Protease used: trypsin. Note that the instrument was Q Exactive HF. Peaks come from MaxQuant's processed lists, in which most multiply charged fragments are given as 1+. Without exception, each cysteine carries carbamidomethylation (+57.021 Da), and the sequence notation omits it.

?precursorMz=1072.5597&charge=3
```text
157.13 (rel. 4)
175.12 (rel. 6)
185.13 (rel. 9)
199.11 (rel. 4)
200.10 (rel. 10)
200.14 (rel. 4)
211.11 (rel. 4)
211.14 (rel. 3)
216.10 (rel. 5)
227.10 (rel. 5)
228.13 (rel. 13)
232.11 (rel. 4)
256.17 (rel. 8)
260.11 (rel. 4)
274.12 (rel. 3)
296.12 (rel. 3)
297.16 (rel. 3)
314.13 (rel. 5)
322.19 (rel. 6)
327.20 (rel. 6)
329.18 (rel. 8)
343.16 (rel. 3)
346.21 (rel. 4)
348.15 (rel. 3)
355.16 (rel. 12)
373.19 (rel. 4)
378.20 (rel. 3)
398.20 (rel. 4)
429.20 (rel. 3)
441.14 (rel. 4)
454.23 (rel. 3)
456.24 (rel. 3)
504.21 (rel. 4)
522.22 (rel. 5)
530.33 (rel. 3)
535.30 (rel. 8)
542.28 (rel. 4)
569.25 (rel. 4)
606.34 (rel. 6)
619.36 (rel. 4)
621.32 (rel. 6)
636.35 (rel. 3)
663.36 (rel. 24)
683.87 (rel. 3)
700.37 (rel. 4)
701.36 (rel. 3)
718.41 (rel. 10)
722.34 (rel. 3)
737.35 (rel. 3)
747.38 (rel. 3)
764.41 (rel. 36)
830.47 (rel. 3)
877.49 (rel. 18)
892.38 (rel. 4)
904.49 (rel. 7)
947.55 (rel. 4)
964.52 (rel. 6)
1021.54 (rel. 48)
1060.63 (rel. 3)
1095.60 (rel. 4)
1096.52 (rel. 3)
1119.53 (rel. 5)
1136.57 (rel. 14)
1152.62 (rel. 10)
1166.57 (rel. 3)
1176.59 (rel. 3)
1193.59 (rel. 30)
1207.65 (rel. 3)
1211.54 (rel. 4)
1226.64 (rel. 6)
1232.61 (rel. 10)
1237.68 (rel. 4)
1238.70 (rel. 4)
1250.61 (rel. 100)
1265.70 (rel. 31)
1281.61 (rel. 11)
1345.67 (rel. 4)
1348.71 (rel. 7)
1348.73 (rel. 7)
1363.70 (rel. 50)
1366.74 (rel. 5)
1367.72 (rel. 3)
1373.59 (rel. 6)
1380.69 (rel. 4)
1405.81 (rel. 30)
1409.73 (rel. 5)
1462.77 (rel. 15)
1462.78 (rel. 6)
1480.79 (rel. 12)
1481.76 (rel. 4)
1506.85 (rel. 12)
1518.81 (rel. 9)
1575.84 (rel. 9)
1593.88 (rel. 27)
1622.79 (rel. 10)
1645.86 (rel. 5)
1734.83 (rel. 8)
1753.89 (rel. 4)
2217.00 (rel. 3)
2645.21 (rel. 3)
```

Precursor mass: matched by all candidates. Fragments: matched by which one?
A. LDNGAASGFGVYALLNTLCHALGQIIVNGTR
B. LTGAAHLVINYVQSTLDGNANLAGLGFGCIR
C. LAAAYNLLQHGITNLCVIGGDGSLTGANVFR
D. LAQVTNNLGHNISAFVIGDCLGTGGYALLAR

Answer: C
Series b and y, matched ions: 3 for A, 1 for B, 26 for C and 2 for D.

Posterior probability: 0.99
Explained peaks: 157.13 a2; 175.12 y1; 185.13 b2; 200.14 int(NL-CO); 216.10 int(TN); 228.13 int(NL); 232.11 int(CV-CO); 256.17 b3; 260.11 int(CV); 274.12 int(LC); 322.19 y2; 327.20 b4; 329.18 int(ITN); 343.16 int(IGGD); 373.19 int(LCV); 535.30 y4; 606.34 y5; 663.36 y6; 683.87 b13++; 700.37 b7-NH3; 747.38 y7-NH3; 764.41 y7; 877.49 y8; 964.52 y9; 1021.54 y10; 1095.60 b10; 1136.57 y11; 1152.62 b11; 1193.59 y12; 1226.64 b24++; 1232.61 y13-H2O; 1250.61 y13; 1265.70 b12; 1345.67 y14-H2O; 1348.73 b13-H2O; 1363.70 y14; 1366.74 b13; 1462.77 y15; 1462.78 b14-H2O; 1480.79 b14; 1593.88 b15; 1622.79 y16